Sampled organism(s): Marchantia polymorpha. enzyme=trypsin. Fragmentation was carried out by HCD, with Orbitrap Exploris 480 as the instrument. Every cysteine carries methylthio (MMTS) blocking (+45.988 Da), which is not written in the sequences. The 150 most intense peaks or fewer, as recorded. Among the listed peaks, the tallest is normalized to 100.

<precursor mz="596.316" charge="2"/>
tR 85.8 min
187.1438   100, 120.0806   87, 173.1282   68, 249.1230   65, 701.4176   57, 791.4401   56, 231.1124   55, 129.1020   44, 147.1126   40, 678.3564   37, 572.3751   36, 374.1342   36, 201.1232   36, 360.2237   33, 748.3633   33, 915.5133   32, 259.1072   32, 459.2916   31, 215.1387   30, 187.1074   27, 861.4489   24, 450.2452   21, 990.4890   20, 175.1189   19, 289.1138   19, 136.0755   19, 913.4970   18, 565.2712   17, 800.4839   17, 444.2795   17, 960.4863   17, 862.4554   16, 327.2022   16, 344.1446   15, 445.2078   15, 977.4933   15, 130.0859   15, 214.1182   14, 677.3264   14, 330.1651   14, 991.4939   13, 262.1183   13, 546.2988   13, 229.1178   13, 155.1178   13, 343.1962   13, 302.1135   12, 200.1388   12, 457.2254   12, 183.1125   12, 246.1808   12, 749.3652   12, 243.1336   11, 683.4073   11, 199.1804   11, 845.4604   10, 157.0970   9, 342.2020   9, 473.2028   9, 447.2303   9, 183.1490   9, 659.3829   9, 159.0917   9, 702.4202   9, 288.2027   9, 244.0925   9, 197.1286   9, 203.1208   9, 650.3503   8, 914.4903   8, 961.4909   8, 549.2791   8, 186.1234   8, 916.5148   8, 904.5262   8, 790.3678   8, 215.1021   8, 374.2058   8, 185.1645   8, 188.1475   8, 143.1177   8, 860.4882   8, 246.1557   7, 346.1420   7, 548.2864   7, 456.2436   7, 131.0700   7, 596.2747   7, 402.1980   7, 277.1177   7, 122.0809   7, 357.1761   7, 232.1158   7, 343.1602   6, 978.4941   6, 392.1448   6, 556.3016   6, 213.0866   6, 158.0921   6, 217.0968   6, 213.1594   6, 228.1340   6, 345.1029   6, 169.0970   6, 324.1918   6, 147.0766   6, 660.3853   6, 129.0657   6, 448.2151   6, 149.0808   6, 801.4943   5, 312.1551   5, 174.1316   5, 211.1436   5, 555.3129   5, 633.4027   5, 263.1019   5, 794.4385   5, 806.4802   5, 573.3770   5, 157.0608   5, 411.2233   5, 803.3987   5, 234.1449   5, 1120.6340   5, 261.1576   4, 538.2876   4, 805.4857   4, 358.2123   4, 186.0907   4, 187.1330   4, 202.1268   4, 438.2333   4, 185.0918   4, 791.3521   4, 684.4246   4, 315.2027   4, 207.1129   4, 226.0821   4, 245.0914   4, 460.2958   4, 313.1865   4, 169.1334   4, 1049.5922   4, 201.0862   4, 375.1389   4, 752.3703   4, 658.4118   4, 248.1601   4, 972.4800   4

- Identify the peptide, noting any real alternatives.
  EFDVELVNVK
Assignment confidence: almost certain, 99%

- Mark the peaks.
  y1 147.1126
y2 246.1808
y3 360.2237
y4 459.2916
y5 572.3751
y6 701.4176
y7 800.4839
y8 915.5133
b2 277.1177
b3 392.1448
y1-H2O 129.1020
y1-NH3 130.0859
y3-NH3 343.1962
y6-H2O 683.4073
b2-H2O 259.1072
b3-H2O 374.1342
b4-H2O 473.2028
a2 249.1230
int(VNV) 313.1865
int(VEL-H2O) 324.1918
int(LVN) 327.2022
int(VEL) 342.2020
int(DVE) 344.1446
int(ELVN) 456.2436
int(DVEL) 457.2254
immonium F 120.0806
b3-H2O isotope 375.1389
y4 isotope 460.2958
y5 isotope 573.3770
y6 isotope 702.4202
y7 isotope 801.4943
y8 isotope 916.5148

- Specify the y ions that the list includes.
  y1, y2, y3, y4, y5, y6, y7 and y8.

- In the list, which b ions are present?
  b2 and b3.

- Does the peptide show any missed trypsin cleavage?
  Zero.

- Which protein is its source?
  FK506-binding protein (AXG93_3719s1300, A0A176VMF6), residues 473 to 482; number of other genes with the same peptide: 1.